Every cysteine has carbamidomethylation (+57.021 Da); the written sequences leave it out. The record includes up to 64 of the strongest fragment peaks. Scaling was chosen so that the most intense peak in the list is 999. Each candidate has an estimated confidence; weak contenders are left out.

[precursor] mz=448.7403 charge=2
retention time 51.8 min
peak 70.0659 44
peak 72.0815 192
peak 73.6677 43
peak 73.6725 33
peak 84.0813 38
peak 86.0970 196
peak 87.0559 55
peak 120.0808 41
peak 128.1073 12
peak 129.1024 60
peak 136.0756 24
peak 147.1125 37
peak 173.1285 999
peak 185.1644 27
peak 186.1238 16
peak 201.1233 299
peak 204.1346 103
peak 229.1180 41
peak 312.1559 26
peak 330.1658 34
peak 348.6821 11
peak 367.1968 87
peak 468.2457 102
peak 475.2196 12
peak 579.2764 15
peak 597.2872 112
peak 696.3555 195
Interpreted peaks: imm(V) 72.0815; imm(K-NH3) 84.0813; imm(L/I) 86.0970; y1-H2O 129.1024; imm(Y) 136.0756; y1 147.1125; a2 173.1285; y2-H2O 186.1238; b2 201.1233; y2 204.1346; internal VE 229.1180; internal VET-H2O 312.1559; internal VET 330.1658; y6++ 348.6821; y3 367.1968; y4 468.2457; y5-H2O 579.2764; y5 597.2872; y6 696.3555
Proposed sequence: SLVETYGK (high, 99%)
PTMs: none | Chemical formula: C40H65N9O14 | Theoretical neutral mass: 895.4651 Da | Explained intensity: 91% | Source protein: Prosaposin (NEMVEDRAFT_v1g248018, A7SXX5) | Protein positions: 68-75 | Organism: Nematostella vectensis | Neutral mass: 895.466 Da

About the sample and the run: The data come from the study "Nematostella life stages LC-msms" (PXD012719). The material is from Nematostella vectensis. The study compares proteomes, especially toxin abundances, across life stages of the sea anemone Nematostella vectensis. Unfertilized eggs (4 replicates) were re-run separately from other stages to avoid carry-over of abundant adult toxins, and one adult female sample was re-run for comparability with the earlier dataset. Digest: trypsin. Setup: Q Exactive, HCD.